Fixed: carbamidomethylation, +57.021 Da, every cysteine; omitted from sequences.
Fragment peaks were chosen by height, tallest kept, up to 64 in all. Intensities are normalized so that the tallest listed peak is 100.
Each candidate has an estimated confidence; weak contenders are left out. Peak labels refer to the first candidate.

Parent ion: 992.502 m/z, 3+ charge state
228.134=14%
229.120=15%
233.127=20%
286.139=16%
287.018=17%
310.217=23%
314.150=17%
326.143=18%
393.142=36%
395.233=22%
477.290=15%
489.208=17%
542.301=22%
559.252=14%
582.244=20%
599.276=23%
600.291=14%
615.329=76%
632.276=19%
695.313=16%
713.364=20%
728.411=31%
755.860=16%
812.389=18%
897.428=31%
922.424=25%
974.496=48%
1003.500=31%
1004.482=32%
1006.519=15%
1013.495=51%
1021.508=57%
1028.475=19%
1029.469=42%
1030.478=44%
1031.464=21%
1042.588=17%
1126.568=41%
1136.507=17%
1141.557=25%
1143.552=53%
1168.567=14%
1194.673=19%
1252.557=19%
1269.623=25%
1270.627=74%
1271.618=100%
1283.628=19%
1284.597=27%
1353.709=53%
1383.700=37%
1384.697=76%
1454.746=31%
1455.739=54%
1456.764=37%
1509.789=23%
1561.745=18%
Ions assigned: y3 +FTK = 395.233, y4 +F = 542.301, y8 = 1013.495, y9 +I = 1126.568, y11 +NL = 1353.709, b2 +IN = 228.134, b8 = 922.424, b9 +V = 1021.508, b9-H2O = 1003.500, b9-NH3 = 1004.482, PYNN internal = 489.208
Sequences that fit:
* INDNNIHTVPYNNINLINEDIFFTK, 0.90
Modifications: none; Elemental formula: C134H203N35O42; Backbone bonds with an ion: 8 of 24; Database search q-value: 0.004; Order not shown by the fragments: I1-N2, D3-T8, P10-I14, N15-L16, N18-I21, F23-K25

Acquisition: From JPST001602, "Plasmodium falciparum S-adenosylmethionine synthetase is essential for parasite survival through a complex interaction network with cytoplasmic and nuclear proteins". Experimental condition: organism: Plasmodium falciparum; strain: NF54; extract: streptavidin pull-down of biotinylated proteins; method: nanoLC-MS/MS Orbitrap Exploris 480 DDA positive mode. Cleavage enzyme: trypsin. Fragmentation technique: HCD.